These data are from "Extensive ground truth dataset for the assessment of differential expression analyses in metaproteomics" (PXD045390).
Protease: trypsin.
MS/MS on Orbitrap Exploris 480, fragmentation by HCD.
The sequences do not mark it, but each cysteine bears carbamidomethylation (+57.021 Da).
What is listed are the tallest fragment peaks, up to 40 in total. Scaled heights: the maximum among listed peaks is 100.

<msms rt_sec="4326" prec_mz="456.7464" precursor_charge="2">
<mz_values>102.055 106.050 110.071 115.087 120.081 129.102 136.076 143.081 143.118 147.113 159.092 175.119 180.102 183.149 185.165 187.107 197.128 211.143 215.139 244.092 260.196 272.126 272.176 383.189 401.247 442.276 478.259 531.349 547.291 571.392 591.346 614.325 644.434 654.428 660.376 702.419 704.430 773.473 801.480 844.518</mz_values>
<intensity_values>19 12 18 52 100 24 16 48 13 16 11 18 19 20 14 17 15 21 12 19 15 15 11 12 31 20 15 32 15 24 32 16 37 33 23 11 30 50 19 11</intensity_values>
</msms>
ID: KLSAM(ox)LFS [very likely, 90%]
Share of listed intensity explained: 16%
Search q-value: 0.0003
Precursor neutral mass: 911.478 Da
Annotated peaks:
y1: 106.050
b5: 547.291
b6: 660.376
Imm-F: 120.081